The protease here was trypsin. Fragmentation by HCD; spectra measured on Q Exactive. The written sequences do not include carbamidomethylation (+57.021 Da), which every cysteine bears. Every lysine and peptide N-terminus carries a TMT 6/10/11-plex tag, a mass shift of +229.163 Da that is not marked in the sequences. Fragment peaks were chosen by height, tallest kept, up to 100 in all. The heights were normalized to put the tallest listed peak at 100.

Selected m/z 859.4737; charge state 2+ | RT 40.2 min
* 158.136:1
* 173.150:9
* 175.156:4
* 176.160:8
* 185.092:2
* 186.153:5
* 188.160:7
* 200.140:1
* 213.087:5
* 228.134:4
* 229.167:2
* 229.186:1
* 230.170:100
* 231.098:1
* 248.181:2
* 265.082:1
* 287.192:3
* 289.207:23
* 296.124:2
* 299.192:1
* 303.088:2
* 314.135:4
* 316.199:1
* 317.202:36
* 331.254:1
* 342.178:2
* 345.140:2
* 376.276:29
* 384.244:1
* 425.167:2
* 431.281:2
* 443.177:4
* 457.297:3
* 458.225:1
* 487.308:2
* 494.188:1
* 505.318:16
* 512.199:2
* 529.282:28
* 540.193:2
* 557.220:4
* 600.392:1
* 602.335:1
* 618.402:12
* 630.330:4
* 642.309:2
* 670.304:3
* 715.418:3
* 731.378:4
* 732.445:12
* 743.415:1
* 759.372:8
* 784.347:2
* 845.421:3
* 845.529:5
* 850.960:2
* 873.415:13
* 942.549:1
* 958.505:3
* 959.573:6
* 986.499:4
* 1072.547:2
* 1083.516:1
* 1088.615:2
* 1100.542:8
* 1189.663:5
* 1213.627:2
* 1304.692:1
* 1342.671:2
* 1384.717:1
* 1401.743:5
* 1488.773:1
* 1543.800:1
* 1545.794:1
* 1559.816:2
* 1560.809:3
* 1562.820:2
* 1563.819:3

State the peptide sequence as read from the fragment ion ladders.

For the precursor at m/z 859.4737 in charge state 2+, the neutral mass is 1716.933 Da.

y series from the C-terminal end, starting value H2O + H+ (19.018):
y1 376.276: +357.258 = K(+229.16)
y2 505.318: +129.042 = E
y3 618.402: +113.084 = L/I
y4 732.445: +114.043 = N
y5 845.529: +113.084 = L/I
y6 959.573: +114.044 = N
y7 1088.615: +129.042 = E
y8 1189.663: +101.048 = T
y9 1304.692: +115.029 = D
y10 1401.743: +97.051 = P
From the last y ion to the intact peptide (MH+): 316.20 = S with the terminal +229.16

b series (read from the N-terminus; start 1.007, a proton):
b1 317.202: +316.195 = S with the terminal +229.16
b3 529.282: +212.080 = tentatively D + P, order unknown
b4 630.330: +101.048 = T
b5 759.372: +129.042 = E
b6 873.415: +114.043 = N
b7 986.499: +113.084 = L/I
b8 1100.542: +114.043 = N
b9 1213.627: +113.085 = L/I
b10 1342.671: +129.044 = E
Remainder from the last b ion to MH+ minus water: 357.26 = K(+229.16)

matched_peptide = SPDTENLNLEK; calculated_mass = 1716.930 Da. These steps cannot tell L from I.

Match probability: 99%
What each peak is:
mz,ion
185.092,int PD-CO
200.140,int NL-CO
213.087,int PD
228.134,int NL
230.170,intact tag
231.098,int TE
289.207,a1
296.124,int PDT-H2O
314.135,int PDT
317.202,b1
342.178,int NLN
345.140,int TEN
376.276,y1
443.177,int PDTE
458.225,int TENL
487.308,y2-H2O
505.318,y2
529.282,b3
557.220,int PDTEN
600.392,y3-H2O
602.335,a4
618.402,y3
630.330,b4
670.304,int PDTENL
715.418,y4-NH3
731.378,a5
732.445,y4
759.372,b5
845.421,a6
845.529,y5
850.960,parent-NH3++
873.415,b6
942.549,y6-NH3
958.505,a7
959.573,y6
986.499,b7
1072.547,a8
1083.516,b8-NH3
1088.615,y7
1100.542,b8
1189.663,y8
1213.627,b9
1304.692,y9
1342.671,b10
1384.717,y10-NH3
1401.743,y10